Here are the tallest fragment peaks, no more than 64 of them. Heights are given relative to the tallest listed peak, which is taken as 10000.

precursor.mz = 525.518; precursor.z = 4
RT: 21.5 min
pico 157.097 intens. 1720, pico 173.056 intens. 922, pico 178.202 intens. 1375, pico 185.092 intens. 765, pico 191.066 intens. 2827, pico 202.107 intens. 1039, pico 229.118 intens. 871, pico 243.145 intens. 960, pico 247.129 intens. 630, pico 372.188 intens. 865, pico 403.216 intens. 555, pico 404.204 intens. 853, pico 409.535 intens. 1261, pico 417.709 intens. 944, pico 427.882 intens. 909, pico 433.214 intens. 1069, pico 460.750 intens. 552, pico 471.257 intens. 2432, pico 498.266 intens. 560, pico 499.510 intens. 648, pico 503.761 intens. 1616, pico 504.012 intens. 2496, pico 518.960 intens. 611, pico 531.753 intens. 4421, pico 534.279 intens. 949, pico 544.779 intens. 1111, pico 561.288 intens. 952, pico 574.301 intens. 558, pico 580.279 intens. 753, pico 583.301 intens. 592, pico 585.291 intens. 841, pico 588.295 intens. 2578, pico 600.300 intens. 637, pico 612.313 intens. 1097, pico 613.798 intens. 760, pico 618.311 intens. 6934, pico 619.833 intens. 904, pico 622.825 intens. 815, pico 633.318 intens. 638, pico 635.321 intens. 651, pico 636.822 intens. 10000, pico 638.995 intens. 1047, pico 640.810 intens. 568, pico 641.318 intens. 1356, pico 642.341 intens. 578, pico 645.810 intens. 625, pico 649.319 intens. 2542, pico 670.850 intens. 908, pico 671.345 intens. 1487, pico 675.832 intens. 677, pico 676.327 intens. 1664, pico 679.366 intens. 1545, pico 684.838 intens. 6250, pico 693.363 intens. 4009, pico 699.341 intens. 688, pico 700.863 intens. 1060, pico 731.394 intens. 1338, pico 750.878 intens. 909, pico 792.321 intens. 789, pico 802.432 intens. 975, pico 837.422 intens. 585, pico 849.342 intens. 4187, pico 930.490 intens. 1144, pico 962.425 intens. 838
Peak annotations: 247.129 y2, 561.288 y5, 618.311 y6, 731.394 y7, 802.432 y8, 930.490 y10, 534.279 y11++, 700.863 y14++, 638.995 y19+++, 671.345 y20+++, 503.761 y20++++, 185.092 b2, 498.266 b5, 612.313 b6, 699.341 b7, 585.291 b11++, 613.798 b12++, 409.535 b12+++, 649.319 b13++, 433.214 b13+++, 684.838 b14++, 229.118 y2-H2O, 600.300 y6-H2O, 640.810 b13-NH3++, 675.832 b14-H2O++, 676.327 b14-NH3++, 157.097 a2, 243.145 internal GGK, 372.188 internal GGKE, 504.012 y20++++ isotope
Candidate: SPNKANSYAVHGAALGGKEVE
Probability: 99%
PTMs: none
Elemental formula: C90H143N27O31
Backbone bonds with an ion: 13 of 20
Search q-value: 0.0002
Order taken from the database: N3-A5, Y8-V10, G17-E19, V20-E21

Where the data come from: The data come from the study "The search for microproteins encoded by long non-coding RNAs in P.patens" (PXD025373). Biological source: Physcomitrium patens. Experimental condition: material: gametophore; extract: endogenous peptides. No digest: the peptides were measured without adding a protease. Spectra were recorded on Q Exactive HF using HCD fragmentation.